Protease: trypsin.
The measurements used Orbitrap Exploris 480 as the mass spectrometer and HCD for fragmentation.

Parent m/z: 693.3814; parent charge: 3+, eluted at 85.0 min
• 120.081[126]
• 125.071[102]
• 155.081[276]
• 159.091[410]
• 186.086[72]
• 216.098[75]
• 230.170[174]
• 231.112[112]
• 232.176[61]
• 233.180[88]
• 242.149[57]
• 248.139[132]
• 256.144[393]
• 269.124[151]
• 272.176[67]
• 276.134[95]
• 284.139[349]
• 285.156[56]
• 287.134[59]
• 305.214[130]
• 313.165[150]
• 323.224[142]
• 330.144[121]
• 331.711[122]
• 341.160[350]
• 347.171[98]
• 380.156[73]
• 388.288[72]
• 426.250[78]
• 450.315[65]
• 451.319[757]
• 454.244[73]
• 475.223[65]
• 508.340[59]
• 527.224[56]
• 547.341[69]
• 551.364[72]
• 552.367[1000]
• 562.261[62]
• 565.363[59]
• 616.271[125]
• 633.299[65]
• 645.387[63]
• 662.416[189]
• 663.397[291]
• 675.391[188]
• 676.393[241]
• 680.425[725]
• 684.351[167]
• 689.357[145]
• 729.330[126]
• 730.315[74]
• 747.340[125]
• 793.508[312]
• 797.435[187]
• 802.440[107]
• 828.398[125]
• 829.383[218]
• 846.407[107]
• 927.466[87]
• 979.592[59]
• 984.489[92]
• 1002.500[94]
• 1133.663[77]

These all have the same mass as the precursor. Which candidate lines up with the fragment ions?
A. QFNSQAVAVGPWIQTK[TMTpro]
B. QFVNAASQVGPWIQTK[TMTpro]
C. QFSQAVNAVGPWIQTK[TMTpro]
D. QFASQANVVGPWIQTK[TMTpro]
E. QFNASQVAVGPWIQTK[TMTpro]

Result: D, QFASQANVVGPWIQTK[TMTpro]. Looking at matched b and y ions, we get 9 for A, 9 for B, 10 for C, 13 for D and 9 for E.

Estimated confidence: firm, 99%
Explained peaks:
120.081	F immonium
155.081	int GP
159.091	W immonium
186.086	int AN
216.098	int SQ
242.149	int IQ
248.139	a2
256.144	int PW-CO
269.124	int ASQ-H2O
276.134	b2
284.139	int PW
285.156	int ANV
287.134	int ASQ
305.214	intact tag
330.144	b3-NH3
331.711	y3-H2O(2+)
341.160	int GPW
347.171	b3
451.319	y1
454.244	int GPWI
552.367	y2
562.261	b5
616.271	b6-NH3
633.299	b6
662.416	y3-H2O
663.397	y3-NH3
680.425	y3
729.330	b7-H2O
730.315	b7-NH3
747.340	b7
793.508	y4
828.398	b8-H2O
829.383	b8-NH3
846.407	b8
927.466	b9-H2O
979.592	y5
984.489	b10-H2O
1002.500	b10
1133.663	y7